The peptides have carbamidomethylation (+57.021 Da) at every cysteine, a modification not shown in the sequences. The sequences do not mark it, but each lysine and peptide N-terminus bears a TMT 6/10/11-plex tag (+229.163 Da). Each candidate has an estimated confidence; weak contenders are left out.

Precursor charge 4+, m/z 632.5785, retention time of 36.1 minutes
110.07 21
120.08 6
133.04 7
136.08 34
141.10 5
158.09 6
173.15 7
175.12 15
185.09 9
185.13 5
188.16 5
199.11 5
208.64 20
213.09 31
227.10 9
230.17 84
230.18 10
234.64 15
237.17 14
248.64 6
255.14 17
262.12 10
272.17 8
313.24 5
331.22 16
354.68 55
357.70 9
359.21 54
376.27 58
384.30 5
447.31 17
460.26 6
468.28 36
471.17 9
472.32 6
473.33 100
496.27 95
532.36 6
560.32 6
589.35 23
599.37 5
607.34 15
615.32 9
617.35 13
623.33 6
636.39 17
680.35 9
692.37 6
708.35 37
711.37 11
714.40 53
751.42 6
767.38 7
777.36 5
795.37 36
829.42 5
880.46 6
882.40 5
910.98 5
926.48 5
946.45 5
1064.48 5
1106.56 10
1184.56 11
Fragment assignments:
376.27: y1 +K
473.33: y2 +P
237.17: y2++
636.39: y3 +Y
751.42: y4 +D
880.46: y5 +E
1106.56: y7 +PE
359.21: b1 +E
496.27: b2 +H
248.64: b2++
708.35: b4 +PD
354.68: b4++
711.37: b9++
946.45: b13++
331.22: a1
468.28: a2
185.09: internal-PD-CO
199.11: internal-PE-CO
213.09: internal-PD
227.10: internal-PE
471.17: internal-DPEE
560.32: internal-SKD
599.37: internal-PGSK
617.35: internal-GSKD
714.40: internal-PGSKD
110.07: imm H
136.08: imm Y
230.17: whole tag
Candidates, best first:
  EHPDPGSKDPEEDYPK	confident, 99%
Mods: only the fixed ones
Chemical formula: C103[13C]12H174N23[15N]3O37
Calculated mass: 2526.2847 Da
Intensity explained: 70%
Taxon: Homo sapiens
Measured neutral mass: 2526.285 Da

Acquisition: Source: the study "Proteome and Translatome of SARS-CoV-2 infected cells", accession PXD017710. Taxon: Homo sapiens. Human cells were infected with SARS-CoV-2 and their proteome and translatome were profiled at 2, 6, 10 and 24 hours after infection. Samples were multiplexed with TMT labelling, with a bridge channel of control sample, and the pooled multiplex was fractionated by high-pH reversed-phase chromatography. Experimental condition: run type: fraction series; material: cells; fraction: 2. Proteins were cut into peptides with trypsin. Acquisition details: instrument Q Exactive HF, fragmentation HCD.